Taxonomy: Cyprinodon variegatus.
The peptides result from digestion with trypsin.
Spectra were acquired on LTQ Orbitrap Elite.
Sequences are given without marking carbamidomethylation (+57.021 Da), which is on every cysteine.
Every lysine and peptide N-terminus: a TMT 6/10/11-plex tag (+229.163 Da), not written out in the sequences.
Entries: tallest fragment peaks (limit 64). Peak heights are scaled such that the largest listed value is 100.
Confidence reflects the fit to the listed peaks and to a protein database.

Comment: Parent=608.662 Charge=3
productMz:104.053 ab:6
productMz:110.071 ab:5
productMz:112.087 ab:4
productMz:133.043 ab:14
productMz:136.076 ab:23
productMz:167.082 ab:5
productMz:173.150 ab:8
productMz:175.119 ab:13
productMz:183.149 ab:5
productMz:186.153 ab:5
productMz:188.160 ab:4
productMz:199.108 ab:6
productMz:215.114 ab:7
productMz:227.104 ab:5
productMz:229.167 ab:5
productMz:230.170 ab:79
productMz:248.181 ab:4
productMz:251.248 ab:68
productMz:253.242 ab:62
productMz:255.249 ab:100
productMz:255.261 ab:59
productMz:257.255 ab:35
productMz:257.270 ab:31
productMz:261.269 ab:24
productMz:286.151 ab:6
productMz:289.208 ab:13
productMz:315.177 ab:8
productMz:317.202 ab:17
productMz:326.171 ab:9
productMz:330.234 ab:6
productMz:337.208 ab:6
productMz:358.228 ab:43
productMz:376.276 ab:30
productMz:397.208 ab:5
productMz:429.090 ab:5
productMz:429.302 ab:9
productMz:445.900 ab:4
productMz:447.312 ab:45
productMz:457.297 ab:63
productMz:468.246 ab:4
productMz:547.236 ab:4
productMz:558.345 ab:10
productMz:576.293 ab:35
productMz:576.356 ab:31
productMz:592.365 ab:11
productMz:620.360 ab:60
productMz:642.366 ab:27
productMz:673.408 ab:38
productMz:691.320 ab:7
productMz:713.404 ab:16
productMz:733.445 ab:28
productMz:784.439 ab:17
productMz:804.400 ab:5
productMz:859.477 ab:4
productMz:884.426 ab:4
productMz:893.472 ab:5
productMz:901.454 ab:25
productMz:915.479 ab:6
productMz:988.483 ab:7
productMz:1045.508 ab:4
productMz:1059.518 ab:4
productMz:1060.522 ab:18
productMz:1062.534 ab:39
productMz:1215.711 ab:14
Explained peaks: 376.276 y1 +K, 447.312 y2 +A, 576.356 y3 +E, 673.408 y4 +P, 337.208 y4 2+, 358.228 b1 +Q, 457.297 b2 +V, 620.360 b3 +Y, 733.445 b4 +L, 893.472 b5 +C, 558.345 y3-H2O, 330.234 a1, 429.302 a2, 592.365 a3, 133.043 imm C(cam), 136.076 imm Y, 230.170 tag ion
Best match: QVYLCGNSPEAK
Estimated confidence: 0.99
Other possibilities: -
PTMs: only the fixed ones
Theoretical neutral mass: 1822.9653 Da
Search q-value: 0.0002
From protein: STEAP family member 4 (A0A3Q2FQP2)
Protein positions: 156-167
Taxon: Cyprinodon variegatus
Residues the ladder does not order: G6-S8